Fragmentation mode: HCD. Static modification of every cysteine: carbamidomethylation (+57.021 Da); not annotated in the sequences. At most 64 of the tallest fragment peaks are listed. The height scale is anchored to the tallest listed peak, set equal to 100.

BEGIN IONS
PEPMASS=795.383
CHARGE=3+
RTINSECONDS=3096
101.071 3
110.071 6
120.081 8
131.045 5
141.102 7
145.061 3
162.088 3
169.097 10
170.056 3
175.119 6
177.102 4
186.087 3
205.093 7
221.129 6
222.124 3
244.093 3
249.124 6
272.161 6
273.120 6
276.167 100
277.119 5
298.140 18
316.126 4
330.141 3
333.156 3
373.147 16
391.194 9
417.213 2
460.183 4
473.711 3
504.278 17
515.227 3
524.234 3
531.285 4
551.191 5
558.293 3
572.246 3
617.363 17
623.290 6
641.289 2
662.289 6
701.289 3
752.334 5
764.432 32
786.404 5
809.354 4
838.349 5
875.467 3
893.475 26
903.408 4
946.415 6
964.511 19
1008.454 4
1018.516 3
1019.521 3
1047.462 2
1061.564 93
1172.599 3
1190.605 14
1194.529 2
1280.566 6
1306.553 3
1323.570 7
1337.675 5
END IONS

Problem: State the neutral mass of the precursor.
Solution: The calculation (m/z − 1.00728) × 3 returns 2383.127 Da.

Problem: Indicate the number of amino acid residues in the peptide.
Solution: 21 residues long.

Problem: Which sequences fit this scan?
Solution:
1) [+43.0058]-SGQGLHEGHTFEPAEFIIDTR	0.99

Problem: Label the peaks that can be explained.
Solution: Q immonium 101.071; H immonium 110.071; F immonium 120.081; b1 131.045; int(PA-CO) 141.102; int(PA) 169.097; b2-H2O 170.056; y1 175.119; int(GQ) 186.087; int(TF-CO) 221.129; int(TF) 249.124; y2 276.167; int(FE) 277.119; int(EPA) 298.140; b3 316.126; b4 373.147; y3 391.194; b9++ 473.711; y4 504.278; b10-H2O++ 515.227; b10++ 524.234; y9++ 531.285; int(PAEFI) 558.293; y5 617.363; b6 623.290; b12++ 662.289; b7 752.334; y6 764.432; b8 809.354; y7-H2O 875.467; y7 893.475; b9 946.415; y8 964.511; b10 1047.462; y9 1061.564; y10-H2O 1172.599; y10 1190.605; b11 1194.529; b12-NH3 1306.553; b12 1323.570; y11 1337.675

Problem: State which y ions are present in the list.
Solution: y1, y2, y3, y4, y5, y6, y7, y8, y9, y10 and y11.